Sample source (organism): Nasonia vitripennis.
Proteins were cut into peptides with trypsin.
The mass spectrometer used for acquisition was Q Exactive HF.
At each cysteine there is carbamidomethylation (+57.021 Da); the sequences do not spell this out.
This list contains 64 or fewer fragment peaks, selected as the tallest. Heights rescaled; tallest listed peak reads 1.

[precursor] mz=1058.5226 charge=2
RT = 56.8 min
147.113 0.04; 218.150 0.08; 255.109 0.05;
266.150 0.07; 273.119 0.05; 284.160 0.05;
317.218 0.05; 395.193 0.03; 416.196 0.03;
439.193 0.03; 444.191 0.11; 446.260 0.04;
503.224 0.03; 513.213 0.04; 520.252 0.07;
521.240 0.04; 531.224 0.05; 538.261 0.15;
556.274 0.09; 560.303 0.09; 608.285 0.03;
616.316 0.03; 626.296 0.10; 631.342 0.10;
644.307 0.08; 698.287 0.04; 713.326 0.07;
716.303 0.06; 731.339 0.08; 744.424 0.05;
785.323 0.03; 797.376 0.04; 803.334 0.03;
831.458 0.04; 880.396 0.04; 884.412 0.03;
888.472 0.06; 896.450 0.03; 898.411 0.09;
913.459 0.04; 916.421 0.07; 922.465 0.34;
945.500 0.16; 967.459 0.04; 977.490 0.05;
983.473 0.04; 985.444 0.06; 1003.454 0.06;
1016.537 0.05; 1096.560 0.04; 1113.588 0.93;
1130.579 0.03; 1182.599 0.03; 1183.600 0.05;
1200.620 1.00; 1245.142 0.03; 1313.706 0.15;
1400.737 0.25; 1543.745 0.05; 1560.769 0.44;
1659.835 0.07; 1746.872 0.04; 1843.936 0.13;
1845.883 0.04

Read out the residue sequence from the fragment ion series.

Neutral precursor mass: 2115.031 Da, from m/z 1058.5226 at charge 2+.

y ions in order from the C-terminus, measured from water plus a proton (19.018):
y1 147.113: +128.095 = K
y2 218.150: +71.037 = A
y3 317.218: +99.068 = V
y4 446.260: +129.042 = E
y5 560.303: +114.043 = N
y6 631.342: +71.039 = A
y7 744.424: +113.082 = L/I
y8 831.458: +87.034 = S
y9 888.472: +57.014 = G
y10 945.500: +57.028 = G
y11 1016.537: +71.037 = A
y12 1113.588: +97.051 = P
y13 1200.620: +87.032 = S
y14 1313.706: +113.086 = L/I
y15 1400.737: +87.031 = S
y16 1560.769: +160.032 = C(+57.02)
y17 1659.835: +99.066 = V
y18 1746.872: +87.037 = S
y19 1843.936: +97.064 = P
Last y ion to MH+: 272.10 = residues not identified by this step

From the N-terminus, the b series, with one proton (1.007) as its origin:
b(n) 273.119: +272.112 = residues not identified by this step
b(n) 556.274: +283.155 = residues not identified by this step
b(n) 716.303: +160.029 = C(+57.02)
b(n) 803.334: +87.031 = S
b(n) 916.421: +113.087 = L/I
b(n) 1003.454: +87.033 = S

Partial sequence: {272.112}PSVCSLSPAGGSLANEVAK. Each L may be isoleucine.

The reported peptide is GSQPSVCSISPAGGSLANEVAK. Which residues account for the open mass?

Gap 272.112 -> GSQ (272.112)
Total: 2115.027 Da calculated, 2115.031 Da from the precursor.

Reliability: 99%
Peak labels: 147.113 is y1, 218.150 is y2, 317.218 is y3, 446.260 is y4, 560.303 is y5, 631.342 is y6, 744.424 is y7, 831.458 is y8, 888.472 is y9, 945.500 is y10, 1016.537 is y11, 1113.588 is y12, 1200.620 is y13, 1313.706 is y14, 1400.737 is y15, 1560.769 is y16, 1659.835 is y17, 1746.872 is y18, 1843.936 is y19, 922.465 is y19++, 273.119 is b3, 556.274 is b6, 716.303 is b7, 803.334 is b8, 916.421 is b9, 1003.454 is b10, 1096.560 is y12-NH3, 1183.600 is y13-NH3, 1543.745 is y16-NH3, 913.459 is y19-H2O++, 977.490 is y20-H2O++, 255.109 is b3-H2O, 439.193 is b5-H2O, 538.261 is b6-H2O, 698.287 is b7-H2O, 785.323 is b8-H2O, 898.411 is b9-H2O, 985.444 is b10-H2O, 266.150 is int PSV-H2O, 284.160 is int PSV, 444.191 is int PSVC, 531.224 is int PSVCS, 644.307 is int PSVCSI